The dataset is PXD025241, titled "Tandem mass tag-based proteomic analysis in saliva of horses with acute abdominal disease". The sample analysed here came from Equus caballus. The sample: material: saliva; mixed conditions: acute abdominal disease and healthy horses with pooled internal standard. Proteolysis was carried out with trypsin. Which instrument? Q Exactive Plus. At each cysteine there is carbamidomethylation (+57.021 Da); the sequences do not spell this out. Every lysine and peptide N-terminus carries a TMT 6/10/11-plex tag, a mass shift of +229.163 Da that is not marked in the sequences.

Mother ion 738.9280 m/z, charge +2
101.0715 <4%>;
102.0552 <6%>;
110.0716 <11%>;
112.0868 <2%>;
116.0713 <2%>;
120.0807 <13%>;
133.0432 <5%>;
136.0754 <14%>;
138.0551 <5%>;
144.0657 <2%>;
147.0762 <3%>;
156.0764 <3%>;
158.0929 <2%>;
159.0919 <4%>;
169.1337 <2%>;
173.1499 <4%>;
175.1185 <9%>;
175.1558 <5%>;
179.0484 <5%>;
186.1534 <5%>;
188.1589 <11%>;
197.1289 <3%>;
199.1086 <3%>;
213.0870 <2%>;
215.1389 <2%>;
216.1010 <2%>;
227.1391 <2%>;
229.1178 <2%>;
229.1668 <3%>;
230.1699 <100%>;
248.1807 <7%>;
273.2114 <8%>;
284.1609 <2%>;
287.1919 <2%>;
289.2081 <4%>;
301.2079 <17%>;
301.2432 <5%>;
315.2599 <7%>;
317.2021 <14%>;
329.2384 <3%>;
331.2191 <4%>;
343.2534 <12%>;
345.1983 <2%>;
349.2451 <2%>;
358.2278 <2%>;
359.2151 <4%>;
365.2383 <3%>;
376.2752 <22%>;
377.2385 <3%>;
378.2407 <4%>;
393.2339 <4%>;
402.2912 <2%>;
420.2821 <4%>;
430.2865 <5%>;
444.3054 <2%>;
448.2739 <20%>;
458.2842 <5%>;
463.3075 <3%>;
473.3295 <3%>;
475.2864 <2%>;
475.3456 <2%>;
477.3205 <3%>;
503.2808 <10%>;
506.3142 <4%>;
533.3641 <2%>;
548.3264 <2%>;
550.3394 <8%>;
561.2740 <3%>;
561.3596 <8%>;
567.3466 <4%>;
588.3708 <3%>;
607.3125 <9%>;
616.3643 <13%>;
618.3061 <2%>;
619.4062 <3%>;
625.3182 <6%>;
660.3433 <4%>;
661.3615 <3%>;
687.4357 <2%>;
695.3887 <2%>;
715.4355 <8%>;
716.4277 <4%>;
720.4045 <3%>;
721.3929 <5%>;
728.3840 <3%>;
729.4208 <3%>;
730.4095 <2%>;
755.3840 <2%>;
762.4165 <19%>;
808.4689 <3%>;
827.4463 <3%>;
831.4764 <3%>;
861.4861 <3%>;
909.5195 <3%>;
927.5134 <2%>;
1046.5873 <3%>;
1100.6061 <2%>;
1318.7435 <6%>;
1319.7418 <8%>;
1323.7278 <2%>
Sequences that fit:
- SWLVPDSSK (0.99)
Mods: only the fixed ones
Formula: C62[13C]8H111N13[15N]2O19
Matched intensity: 37%
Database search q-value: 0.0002
Observed mass: 1475.841 Da
Peptide ends: one end was not made by the enzyme
Fragment annotation:
m/z 376.2752: y1 +K
m/z 463.3075: y2 +S
m/z 550.3394: y3 +S
m/z 762.4165: y5 +PD
m/z 861.4861: y6 +V
m/z 317.2021: b1 +S
m/z 503.2808: b2 +W
m/z 616.3643: b3 +L
m/z 715.4355: b4 +V
m/z 927.5134: b6 +PD
m/z 289.2081: a1
m/z 475.2864: a2
m/z 588.3708: a3
m/z 687.4357: a4
m/z 730.4095: p-NH3²⁺
m/z 159.0919: immonium W
m/z 230.1699: whole tag